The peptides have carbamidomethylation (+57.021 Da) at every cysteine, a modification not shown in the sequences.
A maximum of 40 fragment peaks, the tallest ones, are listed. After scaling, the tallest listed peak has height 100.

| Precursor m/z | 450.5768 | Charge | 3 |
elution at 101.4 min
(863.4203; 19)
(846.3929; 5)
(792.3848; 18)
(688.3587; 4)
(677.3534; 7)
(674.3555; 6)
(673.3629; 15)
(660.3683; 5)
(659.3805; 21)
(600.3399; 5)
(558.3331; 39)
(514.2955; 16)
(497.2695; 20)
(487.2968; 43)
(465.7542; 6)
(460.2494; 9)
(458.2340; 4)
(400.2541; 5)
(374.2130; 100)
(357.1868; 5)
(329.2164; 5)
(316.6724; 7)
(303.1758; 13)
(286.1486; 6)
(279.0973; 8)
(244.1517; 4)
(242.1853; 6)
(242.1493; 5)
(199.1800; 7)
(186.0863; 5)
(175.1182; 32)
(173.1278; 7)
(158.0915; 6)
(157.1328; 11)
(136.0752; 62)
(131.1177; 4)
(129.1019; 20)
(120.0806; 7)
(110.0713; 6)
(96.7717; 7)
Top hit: KLSANYDAIAQR
Chance of being right: 99%
Runners-up: none in contention
Formula: C58H96N18O19
Theoretical neutral mass: 1348.7099 Da
Error: -1.0 ppm
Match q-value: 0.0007
Neutral mass: 1348.709 Da
Residues the ladder does not order: K1-L2
Peak annotations:
175.1182  y(1)
303.1758  y(2)
374.2130  y(3)
487.2968  y(4)
244.1517  y(4)^2
558.3331  y(5)
673.3629  y(6)
242.1853  b(2)
329.2164  b(3)
400.2541  b(4)
514.2955  b(5)
677.3534  b(6)
792.3848  b(7)
863.4203  b(8)
158.0915  y(1)-NH3
286.1486  y(2)-NH3
357.1868  y(3)-NH3
497.2695  b(5)-NH3
846.3929  b(8)-NH3
186.0863  internal AN
279.0973  internal YD
136.0752  immonium Y

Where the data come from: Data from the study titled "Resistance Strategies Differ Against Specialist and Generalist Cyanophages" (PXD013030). Sample conditions: organism: Synechococcus; treatment: cyanophage infection. Digestion enzyme: trypsin. Setup: Q Exactive, HCD.